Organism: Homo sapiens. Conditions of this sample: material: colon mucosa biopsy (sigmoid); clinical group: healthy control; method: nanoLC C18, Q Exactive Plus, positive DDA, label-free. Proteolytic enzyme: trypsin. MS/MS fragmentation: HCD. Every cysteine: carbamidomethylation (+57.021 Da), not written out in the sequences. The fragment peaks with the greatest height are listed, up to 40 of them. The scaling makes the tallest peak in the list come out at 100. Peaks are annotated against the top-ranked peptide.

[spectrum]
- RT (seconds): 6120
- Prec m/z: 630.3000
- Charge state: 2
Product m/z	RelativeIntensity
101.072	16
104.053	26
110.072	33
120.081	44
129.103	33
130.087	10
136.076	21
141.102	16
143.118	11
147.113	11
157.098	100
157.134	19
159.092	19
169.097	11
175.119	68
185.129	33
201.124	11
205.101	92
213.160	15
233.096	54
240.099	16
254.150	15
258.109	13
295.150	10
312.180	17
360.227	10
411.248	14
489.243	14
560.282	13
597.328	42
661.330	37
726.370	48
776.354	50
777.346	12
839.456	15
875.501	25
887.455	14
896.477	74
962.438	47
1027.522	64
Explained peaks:
m/z 175.119: y1+ +R
m/z 312.180: y2+ +H
m/z 411.248: y3+ +V
m/z 597.328: y4+ +W
m/z 726.370: y5+ +E
m/z 839.456: y6+ +I
m/z 896.477: y7+ +G
m/z 1027.522: y8+ +M
m/z 233.096: b2+ +TM
m/z 295.150: y2-NH3+
m/z 205.101: a2+
m/z 104.053: imm M
m/z 110.072: imm H
m/z 159.092: imm W
Best hit: TMMGIEWVHR [90%]
PTMs: none; Monoisotopic mass: 1258.5951 Da; Precursor error: -7.6 ppm; Taxon: Homo sapiens; Precursor neutral mass: 1258.585 Da
Likely interfering peptide: LAIWDTAGQER/2 at m/z 630.32, with b2+ 185.129, y4+ 489.243, y5+ 560.282, y6+ 661.330, y7+ 776.354, y8+ 962.438